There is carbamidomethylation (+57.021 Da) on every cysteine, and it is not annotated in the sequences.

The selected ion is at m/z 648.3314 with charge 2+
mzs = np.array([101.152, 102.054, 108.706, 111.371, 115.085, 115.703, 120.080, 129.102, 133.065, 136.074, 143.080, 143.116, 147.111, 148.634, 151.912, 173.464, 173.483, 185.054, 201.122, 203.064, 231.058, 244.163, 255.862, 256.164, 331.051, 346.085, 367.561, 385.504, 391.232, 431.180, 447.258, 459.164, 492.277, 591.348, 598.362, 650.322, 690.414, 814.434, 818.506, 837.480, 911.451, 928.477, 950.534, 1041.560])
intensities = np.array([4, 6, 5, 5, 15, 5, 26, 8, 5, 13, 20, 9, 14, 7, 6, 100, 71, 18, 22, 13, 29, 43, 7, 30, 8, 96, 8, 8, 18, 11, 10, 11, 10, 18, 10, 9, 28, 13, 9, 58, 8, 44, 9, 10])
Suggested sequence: DDDIFVVTFPK (99%)
Modifications: none | Molecular formula: C61H90N12O19 | Precursor error: +2.9 ppm | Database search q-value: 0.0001 | Observed mass: 1294.648 Da | Order not fixed by the main ion series: none
Peak annotations:
| m/z | ion |
|---|---|
| 120.08 | Imm-F |
| 129.10 | y1-H2O |
| 147.11 | y1 |
| 201.12 | int(VT) |
| 203.06 | a2 |
| 231.06 | b2 |
| 244.16 | y2 |
| 346.09 | b3 |
| 391.23 | y3 |
| 447.26 | int(FVVT) |
| 459.16 | b4 |
| 492.28 | y4 |
| 591.35 | y5 |
| 690.41 | y6 |
| 837.48 | y7 |

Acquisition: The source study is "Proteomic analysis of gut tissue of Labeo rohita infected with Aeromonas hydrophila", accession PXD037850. This one is from Labeo rohita. Sample details: material: intestine tissue; treatment: vehicle (PBS injection); time: 48 hours post infection. Proteins were digested with trypsin. Fragment spectra were generated by HCD and measured on Orbitrap Fusion.